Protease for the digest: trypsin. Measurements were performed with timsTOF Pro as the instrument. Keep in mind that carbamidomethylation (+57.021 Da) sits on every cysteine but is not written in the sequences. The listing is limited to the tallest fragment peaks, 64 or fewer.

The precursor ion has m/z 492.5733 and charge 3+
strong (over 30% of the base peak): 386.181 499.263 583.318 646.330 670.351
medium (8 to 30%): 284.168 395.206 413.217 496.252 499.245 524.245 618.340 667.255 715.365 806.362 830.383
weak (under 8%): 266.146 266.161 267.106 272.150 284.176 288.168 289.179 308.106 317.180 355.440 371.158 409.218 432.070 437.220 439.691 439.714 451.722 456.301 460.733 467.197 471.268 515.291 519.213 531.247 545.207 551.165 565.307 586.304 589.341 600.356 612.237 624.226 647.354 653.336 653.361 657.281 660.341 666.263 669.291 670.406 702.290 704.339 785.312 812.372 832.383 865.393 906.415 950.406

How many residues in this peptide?
It has 12 residues.

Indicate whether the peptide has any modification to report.
No, none.

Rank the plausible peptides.
RNDLFCSGLEHK (confident, 99%)

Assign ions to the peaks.
499.263 b(4) | 386.181 b(3) | 646.330 b(5) | 670.351 y(6) | 583.318 y(5) | 830.383 y(7) | 413.217 y(3) | 395.206 y(3)-H2O | 618.340 a(5) | 806.362 b(6) | 284.168 y(2) | 812.372 y(7)-H2O | 266.161 y(2)-H2O | 308.106 int(FC) | 565.307 y(5)-H2O | 950.406 b(8) | 467.197 b(8)-NH3^2 | 471.268 a(4)

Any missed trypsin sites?
Missed cleavage count: 1; located after R1.

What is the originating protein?
3-methylmercaptopropionyl-CoA dehydrogenase (BruAb1_0435, Q57EV3), residues 243 to 254.

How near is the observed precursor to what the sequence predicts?
The mass error is -0.4 ppm, as the calculated m/z is 492.5735.